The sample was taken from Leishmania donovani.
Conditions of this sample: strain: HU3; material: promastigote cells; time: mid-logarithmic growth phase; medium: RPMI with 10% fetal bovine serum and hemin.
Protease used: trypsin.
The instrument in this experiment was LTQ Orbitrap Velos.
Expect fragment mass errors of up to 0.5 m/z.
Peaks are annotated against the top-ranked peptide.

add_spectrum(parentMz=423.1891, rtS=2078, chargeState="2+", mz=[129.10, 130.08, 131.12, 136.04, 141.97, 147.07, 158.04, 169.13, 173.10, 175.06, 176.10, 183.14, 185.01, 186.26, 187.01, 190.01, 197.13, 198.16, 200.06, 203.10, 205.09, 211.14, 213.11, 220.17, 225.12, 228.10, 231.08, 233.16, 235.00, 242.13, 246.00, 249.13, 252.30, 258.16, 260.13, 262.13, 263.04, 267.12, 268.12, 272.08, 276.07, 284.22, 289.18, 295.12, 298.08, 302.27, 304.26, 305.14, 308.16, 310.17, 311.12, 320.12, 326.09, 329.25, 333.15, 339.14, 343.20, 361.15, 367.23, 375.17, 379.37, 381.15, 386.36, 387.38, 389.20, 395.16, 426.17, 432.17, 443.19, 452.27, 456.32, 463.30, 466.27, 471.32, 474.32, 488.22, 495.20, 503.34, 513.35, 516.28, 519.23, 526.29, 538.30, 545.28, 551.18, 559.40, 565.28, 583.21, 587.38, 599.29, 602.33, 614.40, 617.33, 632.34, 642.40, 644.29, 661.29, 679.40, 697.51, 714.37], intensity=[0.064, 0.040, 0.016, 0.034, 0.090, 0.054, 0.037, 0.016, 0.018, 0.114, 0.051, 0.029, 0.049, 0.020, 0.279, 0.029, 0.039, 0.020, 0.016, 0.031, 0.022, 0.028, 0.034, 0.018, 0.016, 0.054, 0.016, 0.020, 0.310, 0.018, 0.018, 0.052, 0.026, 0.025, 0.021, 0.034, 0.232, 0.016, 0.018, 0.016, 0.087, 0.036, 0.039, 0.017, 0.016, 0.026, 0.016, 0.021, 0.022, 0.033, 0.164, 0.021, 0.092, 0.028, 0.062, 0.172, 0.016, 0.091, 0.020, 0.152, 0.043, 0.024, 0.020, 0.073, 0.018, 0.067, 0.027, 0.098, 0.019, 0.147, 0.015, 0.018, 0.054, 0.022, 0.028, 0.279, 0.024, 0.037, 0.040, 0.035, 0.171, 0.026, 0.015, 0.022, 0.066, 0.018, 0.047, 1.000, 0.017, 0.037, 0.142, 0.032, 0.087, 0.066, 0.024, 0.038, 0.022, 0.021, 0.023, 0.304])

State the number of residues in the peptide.
7 amino acid residues.

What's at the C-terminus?
Arginine (R).

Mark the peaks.
175.06 y1 +R, 262.13 y2 +S, 333.15 y3 +A, 583.21 y5 +YS, 714.37 y6 +M, 263.04 b2 +MM, 426.17 b3 +Y, 158.04 y1-NH3, 565.28 y5-H2O, 495.20 b4-H2O, 235.00 a2, 136.04 imm Y

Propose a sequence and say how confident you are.
MMYSASR
Assignment confidence: confident

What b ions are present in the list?
b2 and b3.